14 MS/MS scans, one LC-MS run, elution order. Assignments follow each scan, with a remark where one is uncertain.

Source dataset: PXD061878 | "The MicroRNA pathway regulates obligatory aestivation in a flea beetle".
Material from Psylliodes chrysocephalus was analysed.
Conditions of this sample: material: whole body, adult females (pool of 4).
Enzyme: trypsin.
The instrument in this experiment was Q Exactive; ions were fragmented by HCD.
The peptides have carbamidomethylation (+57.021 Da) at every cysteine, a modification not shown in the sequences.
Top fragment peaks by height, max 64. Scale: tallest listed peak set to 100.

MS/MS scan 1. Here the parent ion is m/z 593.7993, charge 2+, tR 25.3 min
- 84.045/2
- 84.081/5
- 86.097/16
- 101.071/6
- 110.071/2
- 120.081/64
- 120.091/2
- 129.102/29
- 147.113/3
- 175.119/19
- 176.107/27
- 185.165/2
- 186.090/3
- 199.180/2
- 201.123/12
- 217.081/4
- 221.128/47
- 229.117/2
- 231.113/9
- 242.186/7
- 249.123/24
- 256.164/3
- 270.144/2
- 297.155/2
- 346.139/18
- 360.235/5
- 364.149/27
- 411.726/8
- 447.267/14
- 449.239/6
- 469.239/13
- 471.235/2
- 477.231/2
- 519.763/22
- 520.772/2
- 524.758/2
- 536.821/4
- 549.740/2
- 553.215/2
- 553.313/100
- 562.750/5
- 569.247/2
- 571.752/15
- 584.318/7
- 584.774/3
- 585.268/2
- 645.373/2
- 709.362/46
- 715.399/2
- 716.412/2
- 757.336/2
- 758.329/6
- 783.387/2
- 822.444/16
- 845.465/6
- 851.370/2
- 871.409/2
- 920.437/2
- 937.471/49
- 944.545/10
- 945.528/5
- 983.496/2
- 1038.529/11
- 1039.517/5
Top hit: FTDIDFSGKR with an M+1 precursor (confidence 99%)
Ion assignments:
y1 175.119
y3 360.235
y4 447.267
y6 709.362
y7 822.444
y7++ 411.726
y8 937.471
y8++ 469.239
y9++ 519.763
b2 249.123
b3 364.149
b4 477.231
y8-NH3 920.437
b2-H2O 231.113
b3-H2O 346.139
a2 221.128
a4 449.239
DI-CO internal 201.123
TD internal 217.081
DI internal 229.117
imm. K-NH3 84.081
imm. L/I 86.097
imm. F 120.081

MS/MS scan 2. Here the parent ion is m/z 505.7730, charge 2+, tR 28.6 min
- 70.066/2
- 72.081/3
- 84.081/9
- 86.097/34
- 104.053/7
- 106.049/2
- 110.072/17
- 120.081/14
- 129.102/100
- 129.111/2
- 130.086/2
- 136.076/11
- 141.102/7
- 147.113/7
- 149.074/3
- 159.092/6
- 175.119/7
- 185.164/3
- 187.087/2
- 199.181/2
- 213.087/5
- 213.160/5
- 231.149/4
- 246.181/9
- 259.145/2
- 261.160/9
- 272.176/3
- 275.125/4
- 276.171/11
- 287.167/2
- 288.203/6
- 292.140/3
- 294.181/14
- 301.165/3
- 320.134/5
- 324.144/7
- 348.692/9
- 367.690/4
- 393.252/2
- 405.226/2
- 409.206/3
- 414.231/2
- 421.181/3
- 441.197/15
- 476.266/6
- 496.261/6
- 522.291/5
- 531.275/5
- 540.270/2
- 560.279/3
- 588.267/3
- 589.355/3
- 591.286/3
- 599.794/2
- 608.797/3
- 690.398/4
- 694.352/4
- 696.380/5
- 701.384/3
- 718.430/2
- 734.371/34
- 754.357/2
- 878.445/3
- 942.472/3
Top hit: FKPDIDFK with an M+1 precursor (confidence 98%)
Ion assignments:
y1 147.113
y2 294.181
y3 409.206
y4 522.291
y6 734.371
y6++ 367.690
b2 276.171
y1-H2O 129.102
y1-NH3 130.086
b2-NH3 259.145
precursor-H2O++ 496.261
PDID internal 441.197
PDIDF internal 588.267
imm. P 70.066
imm. K-NH3 84.081
imm. L/I 86.097
imm. F 120.081

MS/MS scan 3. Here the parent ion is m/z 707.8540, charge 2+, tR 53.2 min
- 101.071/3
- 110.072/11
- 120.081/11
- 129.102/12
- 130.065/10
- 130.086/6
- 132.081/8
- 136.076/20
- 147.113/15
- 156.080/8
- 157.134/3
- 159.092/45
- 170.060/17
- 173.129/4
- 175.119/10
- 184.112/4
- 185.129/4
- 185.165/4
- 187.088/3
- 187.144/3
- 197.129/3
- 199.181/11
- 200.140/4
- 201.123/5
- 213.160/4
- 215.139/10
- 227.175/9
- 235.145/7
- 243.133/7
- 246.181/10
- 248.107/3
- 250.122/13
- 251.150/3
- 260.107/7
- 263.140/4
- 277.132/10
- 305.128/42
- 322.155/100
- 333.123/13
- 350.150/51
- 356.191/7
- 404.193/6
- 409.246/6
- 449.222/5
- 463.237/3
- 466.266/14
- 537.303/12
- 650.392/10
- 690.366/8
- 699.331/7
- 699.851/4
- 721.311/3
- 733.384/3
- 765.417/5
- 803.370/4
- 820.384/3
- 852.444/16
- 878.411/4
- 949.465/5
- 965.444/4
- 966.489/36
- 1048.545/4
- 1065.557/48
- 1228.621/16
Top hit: WYVNSDLAGYVK (confidence 75%)
Ion assignments:
y1 147.113
y2 246.181
y3 409.246
y4 466.266
y5 537.303
y6 650.392
y7 765.417
y8 852.444
y9 966.489
y10 1065.557
y11 1228.621
b2 350.150
b3 449.222
b7 878.411
y1-H2O 129.102
y1-NH3 130.086
y9-NH3 949.465
a2 322.155
LA-CO internal 157.134
LA internal 185.129
YV-CO internal 235.145
YV internal 263.140
imm. Y 136.076
imm. W 159.092

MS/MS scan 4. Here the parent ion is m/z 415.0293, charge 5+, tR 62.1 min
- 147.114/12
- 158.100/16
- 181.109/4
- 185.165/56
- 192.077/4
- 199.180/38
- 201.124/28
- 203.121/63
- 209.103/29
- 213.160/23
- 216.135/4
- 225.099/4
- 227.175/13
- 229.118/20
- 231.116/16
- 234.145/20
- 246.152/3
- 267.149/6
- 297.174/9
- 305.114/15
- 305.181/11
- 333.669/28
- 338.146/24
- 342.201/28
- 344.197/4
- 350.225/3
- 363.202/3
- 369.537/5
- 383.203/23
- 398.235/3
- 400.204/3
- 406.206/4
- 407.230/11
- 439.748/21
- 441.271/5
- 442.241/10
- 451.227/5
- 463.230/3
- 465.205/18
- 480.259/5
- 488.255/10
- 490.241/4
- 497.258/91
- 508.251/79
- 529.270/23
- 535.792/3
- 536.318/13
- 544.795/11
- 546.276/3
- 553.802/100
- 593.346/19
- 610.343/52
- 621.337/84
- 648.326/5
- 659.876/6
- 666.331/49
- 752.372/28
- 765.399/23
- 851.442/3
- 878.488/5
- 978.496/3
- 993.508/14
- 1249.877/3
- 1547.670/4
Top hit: AHELGLMVLLDIVHSHASK with an M+1 precursor (confidence 99%)
Ion assignments:
y1 147.114
y2 234.145
y3 305.181
y4 442.241
y5 529.270
y6 666.331
y6++ 333.669
y7 765.399
y7++ 383.203
y8 878.488
y8++ 439.748
y9 993.508
y9++ 497.258
y10++ 553.802
y10+++ 369.537
y11++ 610.343
y11+++ 407.230
y12++ 659.876
b2 209.103
b3 338.146
b4 451.227
b5 508.251
b6 621.337
b7 752.372
b8 851.442
y2-H2O 216.135
y6-H2O 648.326
y9-H2O++ 488.255
y10-H2O++ 544.795
b5-H2O 490.241
a2 181.109
a5 480.259
VL-CO internal 185.165
LL-CO internal 199.180
LD-CO internal 201.124
MV-CO internal 203.121
VL internal 213.160
HS internal 225.099
LL internal 227.175
LD internal 229.118
MV internal 231.116
LLD internal 342.201
LMV internal 344.197
VLLD internal 441.271

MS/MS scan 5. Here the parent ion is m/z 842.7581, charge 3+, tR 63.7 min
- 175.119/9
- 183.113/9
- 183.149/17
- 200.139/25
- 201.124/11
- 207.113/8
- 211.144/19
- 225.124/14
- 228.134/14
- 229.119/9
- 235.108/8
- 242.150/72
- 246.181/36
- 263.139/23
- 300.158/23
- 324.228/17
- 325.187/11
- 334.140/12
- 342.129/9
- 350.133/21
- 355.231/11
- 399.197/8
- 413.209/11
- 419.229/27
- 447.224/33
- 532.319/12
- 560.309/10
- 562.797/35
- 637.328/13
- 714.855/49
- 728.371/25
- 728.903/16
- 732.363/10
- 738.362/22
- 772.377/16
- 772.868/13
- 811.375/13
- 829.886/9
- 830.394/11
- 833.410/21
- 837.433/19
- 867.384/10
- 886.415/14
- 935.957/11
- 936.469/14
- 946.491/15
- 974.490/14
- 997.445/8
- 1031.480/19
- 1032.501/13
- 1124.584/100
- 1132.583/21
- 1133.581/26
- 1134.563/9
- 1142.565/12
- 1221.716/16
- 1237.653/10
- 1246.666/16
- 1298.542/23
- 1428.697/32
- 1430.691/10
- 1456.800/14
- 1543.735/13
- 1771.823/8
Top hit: IQLGNQVEVDPEDIHVTFEDVK with an M+2 precursor (confidence 90%) / IQLGN[+0.9840]QVEVDPEDIHVTFEDVK with an M+1 precursor (confidence 10%)
The 1 Da shift has two readings: isotope or deamidation.
Ion assignments (first sequence):
y2 246.181
y5 637.328
y6 738.362
y7 837.433
y7++ 419.229
y8 974.490
y12 1428.697
y12++ 714.855
y13 1543.735
y13++ 772.377
y15 1771.823
y15++ 886.415
y16++ 935.957
b2 242.150
b3 355.231
b2-NH3 225.124
DPE internal 342.129
GNQV internal 399.197

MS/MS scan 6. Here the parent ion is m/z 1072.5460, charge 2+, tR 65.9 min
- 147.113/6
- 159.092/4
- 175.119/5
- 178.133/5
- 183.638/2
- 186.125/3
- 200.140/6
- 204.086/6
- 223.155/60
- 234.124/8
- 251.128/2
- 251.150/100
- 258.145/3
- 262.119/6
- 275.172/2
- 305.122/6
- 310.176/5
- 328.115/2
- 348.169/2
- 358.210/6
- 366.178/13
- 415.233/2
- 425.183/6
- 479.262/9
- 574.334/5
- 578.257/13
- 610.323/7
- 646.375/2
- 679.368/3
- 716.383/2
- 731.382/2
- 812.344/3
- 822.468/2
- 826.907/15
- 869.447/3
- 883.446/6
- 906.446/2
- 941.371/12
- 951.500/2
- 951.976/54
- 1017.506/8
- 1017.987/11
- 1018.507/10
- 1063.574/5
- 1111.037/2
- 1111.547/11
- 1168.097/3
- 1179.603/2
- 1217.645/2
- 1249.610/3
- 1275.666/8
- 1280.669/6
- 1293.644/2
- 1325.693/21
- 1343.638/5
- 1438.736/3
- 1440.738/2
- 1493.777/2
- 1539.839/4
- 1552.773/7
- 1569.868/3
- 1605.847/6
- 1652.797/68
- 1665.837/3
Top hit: EVHLINYPNSIDTLMSVAK (confidence 65%)
Ion assignments:
y1 147.113
y12 1275.666
y13 1438.736
y14 1552.773
b3 366.178
b4 479.262
b7 869.447
b11 1280.669
y2-H2O 200.140
b3-H2O 348.169
b5-H2O 574.334

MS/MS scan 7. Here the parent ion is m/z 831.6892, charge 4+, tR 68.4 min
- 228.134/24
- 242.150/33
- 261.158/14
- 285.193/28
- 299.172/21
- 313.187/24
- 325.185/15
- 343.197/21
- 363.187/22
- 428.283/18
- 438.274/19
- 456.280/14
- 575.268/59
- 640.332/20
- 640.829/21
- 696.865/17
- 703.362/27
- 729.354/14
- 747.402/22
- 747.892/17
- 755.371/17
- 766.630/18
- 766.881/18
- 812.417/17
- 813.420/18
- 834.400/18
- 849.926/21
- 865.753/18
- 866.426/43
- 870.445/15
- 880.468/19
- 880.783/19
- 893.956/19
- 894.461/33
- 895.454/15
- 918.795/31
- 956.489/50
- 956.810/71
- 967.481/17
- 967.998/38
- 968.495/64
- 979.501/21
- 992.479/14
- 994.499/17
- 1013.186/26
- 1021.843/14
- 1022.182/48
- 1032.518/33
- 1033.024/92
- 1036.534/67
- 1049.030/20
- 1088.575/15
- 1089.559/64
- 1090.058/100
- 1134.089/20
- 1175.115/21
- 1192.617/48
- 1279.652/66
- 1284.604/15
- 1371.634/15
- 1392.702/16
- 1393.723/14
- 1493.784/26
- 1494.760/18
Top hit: TLAGLIDNATCKPEVFVTISGVGIYKPDSEK with an M+1 precursor (confidence 95%)
Ion assignments:
y3 363.187
y5 575.268
y6 703.362
y7 866.426
y8 979.501
y9 1036.534
y11 1192.617
y12 1279.652
y12++ 640.332
y13++ 696.865
y14 1493.784
y14++ 747.402
y25+++ 918.795
y26+++ 956.489
y28+++ 1013.186
b4 343.197
b5 456.280
y20-NH3++ 1088.575
b4-H2O 325.185
b5-H2O 438.274
LAG internal 242.150
y12++ isotope 640.829

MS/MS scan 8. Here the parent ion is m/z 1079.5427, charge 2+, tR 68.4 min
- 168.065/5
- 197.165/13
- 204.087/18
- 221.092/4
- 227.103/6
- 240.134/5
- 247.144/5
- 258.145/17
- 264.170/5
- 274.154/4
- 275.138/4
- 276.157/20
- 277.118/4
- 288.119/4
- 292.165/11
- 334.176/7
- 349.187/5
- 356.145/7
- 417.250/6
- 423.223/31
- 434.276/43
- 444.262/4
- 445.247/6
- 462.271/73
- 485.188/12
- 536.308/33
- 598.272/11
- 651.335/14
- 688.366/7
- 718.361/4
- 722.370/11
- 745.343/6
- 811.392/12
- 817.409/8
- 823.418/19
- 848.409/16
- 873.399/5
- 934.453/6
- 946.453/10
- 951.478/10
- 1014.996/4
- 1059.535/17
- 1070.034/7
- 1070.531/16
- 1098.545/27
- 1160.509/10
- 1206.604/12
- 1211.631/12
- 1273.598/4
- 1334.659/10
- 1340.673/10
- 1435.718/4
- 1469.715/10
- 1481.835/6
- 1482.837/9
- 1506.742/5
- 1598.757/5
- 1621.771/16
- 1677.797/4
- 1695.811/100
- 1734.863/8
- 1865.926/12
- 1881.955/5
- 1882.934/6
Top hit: KYGLPEEEIFQTADLFEK with an M+1 precursor (confidence 99%)
Ion assignments:
y2 276.157
y3 423.223
y4 536.308
y5 651.335
y6 722.370
y7 823.418
y8 951.478
y9 1098.545
y10 1211.631
y11 1340.673
y12 1469.715
y13 1598.757
y14 1695.811
y14++ 848.409
y16 1865.926
y17++ 1014.996
b2 292.165
b3 349.187
b4 462.271
b6 688.366
b7 817.409
b8 946.453
b9 1059.535
b10 1206.604
b11 1334.659
b12 1435.718
b12++ 718.361
b13 1506.742
b14 1621.771
b14++ 811.392
b15 1734.863
y2-H2O 258.145
y8-NH3 934.453
y14-H2O 1677.797
b2-H2O 274.154
b2-NH3 275.138
b4-H2O 444.262
b4-NH3 445.247
a2 264.170
a4 434.276
precursor-H2O++ 1070.034
precursor-NH3++ 1070.531
YG internal 221.092
PE internal 227.103
FE internal 277.118
TAD internal 288.119
YGL internal 334.176
PEE internal 356.145
PEEE internal 485.188
PEEEI internal 598.272
PEEEIF internal 745.343

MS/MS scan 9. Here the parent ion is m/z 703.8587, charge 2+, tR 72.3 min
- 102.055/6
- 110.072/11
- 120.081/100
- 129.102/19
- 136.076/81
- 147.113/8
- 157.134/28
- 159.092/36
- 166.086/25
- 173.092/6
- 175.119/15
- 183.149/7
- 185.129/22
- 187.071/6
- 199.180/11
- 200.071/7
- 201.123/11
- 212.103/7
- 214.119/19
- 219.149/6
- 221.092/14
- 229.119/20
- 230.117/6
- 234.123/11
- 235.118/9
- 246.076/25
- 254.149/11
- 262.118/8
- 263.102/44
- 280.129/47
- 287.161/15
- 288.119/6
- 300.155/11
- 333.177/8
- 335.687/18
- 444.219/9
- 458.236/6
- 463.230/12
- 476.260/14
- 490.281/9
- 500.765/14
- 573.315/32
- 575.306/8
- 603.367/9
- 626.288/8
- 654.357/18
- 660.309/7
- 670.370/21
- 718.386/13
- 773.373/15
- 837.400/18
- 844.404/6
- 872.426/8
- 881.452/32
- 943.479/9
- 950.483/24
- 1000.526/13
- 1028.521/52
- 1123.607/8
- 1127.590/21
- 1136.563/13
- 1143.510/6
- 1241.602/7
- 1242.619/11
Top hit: ALAPHLDYFVNF (confidence 99%)
Ion assignments:
y1 166.086
y2 280.129
b2 185.129
b5 490.281
b6 603.367
b7 718.386
b8 881.452
b9 1028.521
b10 1127.590
y2-H2O 262.118
y2-NH3 263.102
a2 157.134
a9 1000.526
LD-CO internal 201.123
VN internal 214.119
LD internal 229.119
PH internal 235.118
PHLD internal 463.230
imm. H 110.072
imm. F 120.081
imm. Y 136.076

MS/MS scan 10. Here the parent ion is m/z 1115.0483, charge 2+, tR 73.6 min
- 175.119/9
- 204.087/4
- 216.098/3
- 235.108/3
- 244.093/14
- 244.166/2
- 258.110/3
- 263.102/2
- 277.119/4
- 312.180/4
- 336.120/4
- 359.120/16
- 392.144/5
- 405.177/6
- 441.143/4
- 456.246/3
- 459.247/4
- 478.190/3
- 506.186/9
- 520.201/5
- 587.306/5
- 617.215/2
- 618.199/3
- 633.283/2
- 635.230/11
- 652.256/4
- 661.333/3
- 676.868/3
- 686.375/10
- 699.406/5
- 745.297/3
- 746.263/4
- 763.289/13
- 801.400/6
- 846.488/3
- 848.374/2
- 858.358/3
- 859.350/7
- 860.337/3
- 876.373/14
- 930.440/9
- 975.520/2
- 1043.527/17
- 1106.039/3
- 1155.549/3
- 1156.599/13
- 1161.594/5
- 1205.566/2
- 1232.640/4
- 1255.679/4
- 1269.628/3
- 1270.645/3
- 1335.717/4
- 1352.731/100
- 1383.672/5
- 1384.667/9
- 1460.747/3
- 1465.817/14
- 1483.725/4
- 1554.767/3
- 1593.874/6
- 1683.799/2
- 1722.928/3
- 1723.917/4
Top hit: NEDFEQLPVILEDVQFHR with an M+1 precursor (confidence 99%)
Ion assignments:
y1 175.119
y2 312.180
y3 459.247
y4 587.306
y5 686.375
y6 801.400
y7 930.440
y8 1043.527
y10 1255.679
y11 1352.731
y11++ 676.868
y12 1465.817
y13 1593.874
y14 1722.928
b2 244.093
b3 359.120
b4 506.186
b5 635.230
b6 763.289
b7 876.373
y11-NH3 1335.717
b5-H2O 617.215
b5-NH3 618.199
b6-NH3 746.263
b7-H2O 858.358
b7-NH3 859.350
a2 216.098
a4 478.190
a7 848.374
precursor-NH3++ 1106.039
DF-CO internal 235.108
EQ internal 258.110
DF internal 263.102
FE internal 277.119
EDF internal 392.144
FEQ internal 405.177
DFEQ internal 520.201
y14 isotope 1723.917

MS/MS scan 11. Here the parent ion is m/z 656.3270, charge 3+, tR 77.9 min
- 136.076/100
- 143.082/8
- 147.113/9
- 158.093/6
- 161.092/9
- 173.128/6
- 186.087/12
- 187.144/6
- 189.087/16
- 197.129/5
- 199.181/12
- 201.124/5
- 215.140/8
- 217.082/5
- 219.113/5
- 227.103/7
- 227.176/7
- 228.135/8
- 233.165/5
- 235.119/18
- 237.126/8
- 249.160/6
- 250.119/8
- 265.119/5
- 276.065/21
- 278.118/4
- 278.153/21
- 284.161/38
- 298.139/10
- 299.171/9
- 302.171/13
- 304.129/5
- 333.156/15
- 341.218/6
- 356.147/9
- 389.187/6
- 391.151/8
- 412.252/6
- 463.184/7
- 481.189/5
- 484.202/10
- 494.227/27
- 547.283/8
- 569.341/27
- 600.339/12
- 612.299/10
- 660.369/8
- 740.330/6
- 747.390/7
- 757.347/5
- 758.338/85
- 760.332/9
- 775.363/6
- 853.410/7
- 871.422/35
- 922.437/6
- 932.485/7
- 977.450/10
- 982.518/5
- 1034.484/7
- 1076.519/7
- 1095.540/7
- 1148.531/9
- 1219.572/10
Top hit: STLINAFANYLTYSEMK with an M+1 precursor (confidence 99%)
Ion assignments:
y1 147.113
y2 278.153
y4 494.227
y6 758.338
y7 871.422
y8 1034.484
y9 1148.531
y10 1219.572
b2 189.087
b3 302.171
b6 600.339
b9 932.485
b10 1095.540
y3-H2O 389.187
y6-H2O 740.330
y7-H2O 853.410
b3-H2O 284.161
a2 161.092
NA-CO internal 158.093
NA internal 186.087
TL-CO internal 187.144
TL-H2O internal 197.129
LI-CO internal 199.181
TL internal 215.140
SE internal 217.082
AF internal 219.113
LI internal 227.176
IN internal 228.135
TY internal 265.119
INA internal 299.171
NAF internal 333.156
LIN internal 341.218
LINA internal 412.252
TYSE internal 481.189
imm. Y 136.076

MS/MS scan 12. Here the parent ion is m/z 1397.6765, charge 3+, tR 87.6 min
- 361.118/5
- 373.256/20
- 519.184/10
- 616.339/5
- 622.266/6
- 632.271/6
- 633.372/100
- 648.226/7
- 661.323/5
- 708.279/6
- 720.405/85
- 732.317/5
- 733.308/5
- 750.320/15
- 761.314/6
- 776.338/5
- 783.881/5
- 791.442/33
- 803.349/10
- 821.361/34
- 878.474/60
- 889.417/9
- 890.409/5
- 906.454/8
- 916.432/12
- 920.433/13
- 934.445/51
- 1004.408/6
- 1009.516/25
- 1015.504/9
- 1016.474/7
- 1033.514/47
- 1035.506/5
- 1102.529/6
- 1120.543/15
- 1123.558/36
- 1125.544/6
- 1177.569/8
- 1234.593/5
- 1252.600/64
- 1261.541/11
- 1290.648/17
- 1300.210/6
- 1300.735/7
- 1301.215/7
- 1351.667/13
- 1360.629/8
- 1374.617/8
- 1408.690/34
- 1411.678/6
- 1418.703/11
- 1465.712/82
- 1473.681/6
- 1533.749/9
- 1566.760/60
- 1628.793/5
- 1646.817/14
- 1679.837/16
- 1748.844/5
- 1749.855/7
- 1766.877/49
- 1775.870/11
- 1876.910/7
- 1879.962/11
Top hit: LCGSGFQAIVSGLQDIETGCAEISLTGGVENM[+15.9949]SASPYVVR with an M+2 precursor (confidence 85%)
Ion assignments:
y3 373.256
y5 633.372
y6 720.405
y7 791.442
y8 878.474
b6 622.266
b7 750.320
b8 821.361
b9 934.445
b10 1033.514
b11 1120.543
b12 1177.569
b13 1290.648
b14 1418.703
b15 1533.749
b16 1646.817
b17 1775.870
b18 1876.910
b7-H2O 732.317
b8-H2O 803.349
b9-H2O 916.432
b10-H2O 1015.504
b11-H2O 1102.529
a9 906.454
CAE internal 361.118

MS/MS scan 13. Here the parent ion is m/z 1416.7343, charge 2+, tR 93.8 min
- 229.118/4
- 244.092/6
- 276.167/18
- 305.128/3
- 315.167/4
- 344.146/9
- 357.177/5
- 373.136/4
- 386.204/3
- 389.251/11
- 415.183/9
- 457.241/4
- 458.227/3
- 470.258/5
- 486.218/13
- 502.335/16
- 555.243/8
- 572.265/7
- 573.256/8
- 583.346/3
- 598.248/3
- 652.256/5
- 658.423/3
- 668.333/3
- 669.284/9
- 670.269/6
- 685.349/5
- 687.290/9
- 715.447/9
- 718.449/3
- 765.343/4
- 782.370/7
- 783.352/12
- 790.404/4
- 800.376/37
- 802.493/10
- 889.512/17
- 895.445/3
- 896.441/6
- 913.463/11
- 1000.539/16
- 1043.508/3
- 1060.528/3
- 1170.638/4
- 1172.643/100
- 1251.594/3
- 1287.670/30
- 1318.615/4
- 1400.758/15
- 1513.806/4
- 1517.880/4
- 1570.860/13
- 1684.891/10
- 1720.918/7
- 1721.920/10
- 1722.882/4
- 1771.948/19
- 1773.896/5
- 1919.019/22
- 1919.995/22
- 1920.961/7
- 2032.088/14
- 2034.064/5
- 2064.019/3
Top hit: DIDAASNIIFSNGLLDPWSSGGVLITR with an M+1 precursor (confidence 99%)
Ion assignments:
y2 276.167
y3 389.251
y4 502.335
y6 658.423
y7 715.447
y9 889.512
y11 1172.643
y12 1287.670
y13 1400.758
y15 1570.860
y16 1684.891
y17 1771.948
y18 1919.019
y19 2032.088
b2 229.118
b3 344.146
b4 415.183
b5 486.218
b6 573.256
b7 687.290
b8 800.376
b9 913.463
b10 1060.528
b6-H2O 555.243
b7-H2O 669.284
b7-NH3 670.269
b8-H2O 782.370
b8-NH3 783.352
b9-H2O 895.445
b9-NH3 896.441
b10-NH3 1043.508
a5 458.227
SNI internal 315.167
ASNI internal 386.204

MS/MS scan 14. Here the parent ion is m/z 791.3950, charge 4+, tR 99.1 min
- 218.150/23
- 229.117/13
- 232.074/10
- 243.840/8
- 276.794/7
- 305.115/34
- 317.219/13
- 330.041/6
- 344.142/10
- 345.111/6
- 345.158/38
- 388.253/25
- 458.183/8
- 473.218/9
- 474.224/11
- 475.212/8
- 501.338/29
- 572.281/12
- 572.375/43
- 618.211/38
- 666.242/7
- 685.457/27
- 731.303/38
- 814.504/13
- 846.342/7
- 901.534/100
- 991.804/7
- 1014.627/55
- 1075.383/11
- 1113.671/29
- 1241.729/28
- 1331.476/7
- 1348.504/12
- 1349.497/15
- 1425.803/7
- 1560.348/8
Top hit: DLDNCIDNDTGDILCAIQVISEIAIAVAK with an M+3 precursor (confidence 90%) / DLDNCIDN[+0.9840]DTGDILCAIQVISEIAIAVAK with an M+2 precursor (confidence 10%)
The 1 Da shift has two readings: isotope or deamidation.
Ion assignments (first sequence):
y2 218.150
y3 317.219
y4 388.253
y5 501.338
y6 572.375
y7 685.457
y8 814.504
y9 901.534
y10 1014.627
y11 1113.671
y12 1241.729
b2 229.117
b3 344.142
b4 458.183
b5 618.211
b6 731.303
b7 846.342
b9 1075.383
b12 1348.504
b12-NH3 1331.476
CA internal 232.074
LCA internal 345.158
CAIQ internal 473.218
b12 isotope 1349.497